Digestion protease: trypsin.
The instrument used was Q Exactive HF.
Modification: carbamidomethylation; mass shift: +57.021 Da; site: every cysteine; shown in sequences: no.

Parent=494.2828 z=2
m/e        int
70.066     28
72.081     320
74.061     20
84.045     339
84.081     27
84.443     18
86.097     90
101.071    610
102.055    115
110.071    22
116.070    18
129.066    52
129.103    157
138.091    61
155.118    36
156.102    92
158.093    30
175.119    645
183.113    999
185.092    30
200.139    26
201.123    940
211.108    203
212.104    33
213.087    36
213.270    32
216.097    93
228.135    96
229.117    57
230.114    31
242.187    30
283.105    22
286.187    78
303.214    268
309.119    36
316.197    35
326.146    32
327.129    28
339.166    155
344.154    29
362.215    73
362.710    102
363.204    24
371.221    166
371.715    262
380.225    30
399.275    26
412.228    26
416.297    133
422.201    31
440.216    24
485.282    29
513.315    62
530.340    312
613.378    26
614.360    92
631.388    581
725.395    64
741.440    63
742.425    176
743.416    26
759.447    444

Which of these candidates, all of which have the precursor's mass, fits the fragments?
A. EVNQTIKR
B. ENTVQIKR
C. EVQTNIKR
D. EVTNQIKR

Result: C, EVQTNIKR.

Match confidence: 99%
Matched peaks: 175.119 (y1 +R); 303.214 (y2 +K); 416.297 (y3 +I); 530.340 (y4 +N); 631.388 (y5 +T); 316.197 (y5 2+); 759.447 (y6 +Q); 380.225 (y6 2+); 229.117 (b2 +EV); 158.093 (y1-NH3); 286.187 (y2-NH3); 399.275 (y3-NH3); 513.315 (y4-NH3); 613.378 (y5-H2O); 614.360 (y5-NH3); 741.440 (y6-H2O); 742.425 (y6-NH3); 371.221 (y6-H2O 2+); 371.715 (y6-NH3 2+); 211.108 (b2-H2O); 339.166 (b3-H2O); 440.216 (b4-H2O); 102.055 (a1); 201.123 (a2); 485.282 (parent-H2O 2+); 200.139 (internal VQ-CO); 212.104 (internal QT-H2O); 216.097 (internal TN); 228.135 (internal VQ); 230.114 (internal QT); 242.187 (internal IK); 326.146 (internal QTN-H2O); 344.154 (internal QTN); 72.081 (immonium V); 74.061 (immonium T); 84.045 (immonium E-H2O); 84.081 (immonium K-NH3); 86.097 (immonium L/I); 101.071 (immonium Q)